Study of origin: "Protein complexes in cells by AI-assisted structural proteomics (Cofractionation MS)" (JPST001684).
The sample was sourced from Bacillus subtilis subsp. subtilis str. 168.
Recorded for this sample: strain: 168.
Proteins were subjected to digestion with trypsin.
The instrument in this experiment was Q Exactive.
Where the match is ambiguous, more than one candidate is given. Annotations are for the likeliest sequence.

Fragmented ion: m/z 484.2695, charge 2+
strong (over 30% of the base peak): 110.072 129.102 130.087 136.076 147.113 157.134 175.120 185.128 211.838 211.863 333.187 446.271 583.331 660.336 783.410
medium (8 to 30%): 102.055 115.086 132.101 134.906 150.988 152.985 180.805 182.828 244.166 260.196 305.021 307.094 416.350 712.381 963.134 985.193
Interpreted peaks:
185.128: b2+
157.134: a2+
110.072: imm H
175.120: y1+
446.271: y4+
783.410: y7+
583.331: y5+
333.187: y3+
102.055: imm E
712.381: y6+
Top candidate: LAAEHLSAR - 0.99
Formula: C41H70N14O13
Calculated monoisotopic mass: 966.5247 Da
Mass error: -0.2 ppm
Cleavages seen: 6 of 8
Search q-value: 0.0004
Precursor neutral mass: 966.524 Da